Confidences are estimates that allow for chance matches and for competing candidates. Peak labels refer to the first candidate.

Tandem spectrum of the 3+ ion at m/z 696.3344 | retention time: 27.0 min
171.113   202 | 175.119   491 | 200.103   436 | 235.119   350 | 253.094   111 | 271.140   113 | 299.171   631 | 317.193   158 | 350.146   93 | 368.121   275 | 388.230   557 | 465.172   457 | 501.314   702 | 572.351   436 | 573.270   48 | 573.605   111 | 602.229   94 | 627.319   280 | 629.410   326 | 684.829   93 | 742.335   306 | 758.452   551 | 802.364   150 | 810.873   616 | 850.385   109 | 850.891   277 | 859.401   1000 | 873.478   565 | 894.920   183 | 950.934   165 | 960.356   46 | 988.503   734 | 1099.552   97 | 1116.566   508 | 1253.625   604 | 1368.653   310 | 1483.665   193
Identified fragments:
175.119: y1 +R
317.193: y3 +AA
388.230: y4 +A
501.314: y5 +L
629.410: y6 +K
758.452: y7 +E
873.478: y8 +D
988.503: y9 +D
1116.566: y10 +Q
1253.625: y11 +H
627.319: y11(2+)
1368.653: y12 +D
684.829: y12(2+)
1483.665: y13 +D
742.335: y13(2+)
810.873: y14(2+) +H
859.401: y15(2+) +P
894.920: y16(2+) +A
171.113: b2 +VA
299.171: b3 +Q
850.385: b15(2+)
802.364: y14-NH3(2+)
850.891: y15-NH3(2+)
200.103: internal AQ
235.119: internal PH
253.094: internal HD
271.140: internal AQA
350.146: internal PHD
368.121: internal HDD
465.172: internal PHDD
602.229: internal PHDDH
Plausible peptides: {"VAQAPHDDHQDDEKLAAAR": "high, 99%"}
Modifications: none
Elemental formula: C86H135N29O32
Monoisotopic mass: 2085.9828 Da
Error: -0.7 ppm
Backbone bonds with an ion: 16 of 18
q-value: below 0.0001
Protein: Lysine histidine transporter 1 (LHT1, Q9FKS8)
Protein positions: 2-20
Order not shown by the fragments: V1-A2

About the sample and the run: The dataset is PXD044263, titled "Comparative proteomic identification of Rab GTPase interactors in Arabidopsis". The analysed material came from Arabidopsis thaliana. Sample details: strain: Col-0; material: roots; treatment: naphthyl acetic acid; dose: 5 µM; time: 3 days after treatment (17 days growth); medium: 0.3x Murashige and Skoog, 1% sucrose, liquid; extract: anti-GFP co-immunoprecipitation of crosslinked microsomes. Digestion: trypsin. Note that the instrument was Q Exactive.